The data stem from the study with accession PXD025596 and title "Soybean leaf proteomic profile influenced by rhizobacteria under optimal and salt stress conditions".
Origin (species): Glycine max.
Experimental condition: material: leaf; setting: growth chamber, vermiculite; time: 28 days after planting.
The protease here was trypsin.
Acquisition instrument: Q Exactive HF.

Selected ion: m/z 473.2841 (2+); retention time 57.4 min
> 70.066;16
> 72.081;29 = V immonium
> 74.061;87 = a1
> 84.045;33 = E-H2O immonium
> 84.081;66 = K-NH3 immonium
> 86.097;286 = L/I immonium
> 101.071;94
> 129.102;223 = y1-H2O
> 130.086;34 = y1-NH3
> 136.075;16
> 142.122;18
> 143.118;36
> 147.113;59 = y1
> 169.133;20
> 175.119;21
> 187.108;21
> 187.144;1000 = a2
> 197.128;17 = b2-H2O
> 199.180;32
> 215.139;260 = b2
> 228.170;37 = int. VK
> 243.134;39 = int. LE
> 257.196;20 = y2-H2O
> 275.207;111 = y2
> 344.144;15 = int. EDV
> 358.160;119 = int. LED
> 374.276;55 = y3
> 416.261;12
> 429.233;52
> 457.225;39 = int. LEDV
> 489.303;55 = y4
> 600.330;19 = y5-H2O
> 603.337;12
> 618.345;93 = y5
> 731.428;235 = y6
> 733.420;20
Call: TLLEDVKK
Assignment confidence: very strong, 99%
Other possibilities: n/a
Modified residues: none
Chemical formula: C42H76N10O14
Mass error: -0.6 ppm
Share of listed intensity explained: 89%
Cleavages seen: 6 of 7
Measured neutral mass: 944.554 Da
Stretches of unproven order: T1-L2